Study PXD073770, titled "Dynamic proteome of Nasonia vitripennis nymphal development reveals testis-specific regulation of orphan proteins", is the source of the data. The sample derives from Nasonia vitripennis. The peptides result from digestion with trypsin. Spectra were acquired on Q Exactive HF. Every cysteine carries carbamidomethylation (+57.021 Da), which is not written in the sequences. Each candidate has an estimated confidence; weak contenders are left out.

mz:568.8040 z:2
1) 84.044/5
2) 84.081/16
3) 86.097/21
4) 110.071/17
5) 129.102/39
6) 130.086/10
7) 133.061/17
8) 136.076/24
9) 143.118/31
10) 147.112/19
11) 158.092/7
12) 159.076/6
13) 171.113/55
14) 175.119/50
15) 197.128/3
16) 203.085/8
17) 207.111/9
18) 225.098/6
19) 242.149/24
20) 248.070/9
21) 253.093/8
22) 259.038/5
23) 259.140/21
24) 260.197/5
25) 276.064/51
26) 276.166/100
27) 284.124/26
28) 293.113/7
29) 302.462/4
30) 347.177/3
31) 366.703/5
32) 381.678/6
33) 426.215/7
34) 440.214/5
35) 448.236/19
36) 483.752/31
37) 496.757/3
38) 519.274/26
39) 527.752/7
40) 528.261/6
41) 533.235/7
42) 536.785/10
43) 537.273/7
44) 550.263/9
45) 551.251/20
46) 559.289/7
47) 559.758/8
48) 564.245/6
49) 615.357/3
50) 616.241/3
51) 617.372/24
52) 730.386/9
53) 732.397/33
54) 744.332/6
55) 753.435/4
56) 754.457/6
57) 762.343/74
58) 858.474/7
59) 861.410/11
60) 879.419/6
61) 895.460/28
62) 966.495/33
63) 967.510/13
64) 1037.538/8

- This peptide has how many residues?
  10 residues.

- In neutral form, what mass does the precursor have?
  In daltons, 1135.593, from (m/z − 1.00728) × 2.

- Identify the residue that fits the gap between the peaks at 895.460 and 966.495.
  Gap 71.035: alanine (A), residue mass 71.037.

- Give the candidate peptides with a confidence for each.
  VAAYDTVNKR
Posterior probability: 0.99
Could also be: none in contention

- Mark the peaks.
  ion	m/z
immonium K-NH3	84.081
immonium Y	136.076
a2	143.118
y1-NH3	158.092
b2	171.113
y1	175.119
b3	242.149
y6 2+	366.703
y7 2+	448.236
y8 2+	483.752
y9 2+	519.274
y5	617.372
y6	732.397
y7	895.460
y8	966.495
y9	1037.538

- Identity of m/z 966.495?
  m/z: 966.495 | Ion: y8 | Description: the last 8 residues (AYDTVNKR), charge 1+

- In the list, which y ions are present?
  y1, y5, y6, y7, y8 and y9.

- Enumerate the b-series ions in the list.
  b2 and b3.